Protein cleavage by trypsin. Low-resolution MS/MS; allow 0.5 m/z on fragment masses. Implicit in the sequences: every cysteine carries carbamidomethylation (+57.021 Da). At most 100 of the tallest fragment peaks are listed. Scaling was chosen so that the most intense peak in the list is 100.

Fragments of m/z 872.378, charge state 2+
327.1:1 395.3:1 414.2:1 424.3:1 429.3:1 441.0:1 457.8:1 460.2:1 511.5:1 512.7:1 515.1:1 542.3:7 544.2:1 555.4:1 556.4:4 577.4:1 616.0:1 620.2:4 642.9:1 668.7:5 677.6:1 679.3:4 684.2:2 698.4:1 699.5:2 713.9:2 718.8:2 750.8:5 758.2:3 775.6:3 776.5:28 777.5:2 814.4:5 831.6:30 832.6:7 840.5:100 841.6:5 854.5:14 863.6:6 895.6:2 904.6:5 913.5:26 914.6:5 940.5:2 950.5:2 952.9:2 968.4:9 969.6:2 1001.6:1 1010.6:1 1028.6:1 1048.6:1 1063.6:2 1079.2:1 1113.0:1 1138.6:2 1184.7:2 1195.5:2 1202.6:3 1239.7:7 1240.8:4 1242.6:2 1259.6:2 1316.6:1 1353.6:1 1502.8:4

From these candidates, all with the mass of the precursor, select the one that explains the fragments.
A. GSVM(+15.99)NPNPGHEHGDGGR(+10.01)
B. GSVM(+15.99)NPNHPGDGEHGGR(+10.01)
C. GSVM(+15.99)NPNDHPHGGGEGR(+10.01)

C, sequence GSVM(+15.99)NPNDHPHGGGEGR(+10.01).

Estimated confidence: high
Ion assignments:
b8 831.6
y8 776.5
y9 913.5
b9 968.4
b8 isotope 832.6
y12 1239.7
y6 542.3
precursor-H2O++ 863.6
y14++ 750.8
b8-NH3 814.4
y9 isotope 914.6
y12 isotope 1240.8
y12++ 620.2
y7 679.3
b15 1502.8
b11 1202.6
b9-H2O 950.5
y9-H2O 895.6
y8 isotope 777.5
a9 940.5
b9 isotope 969.6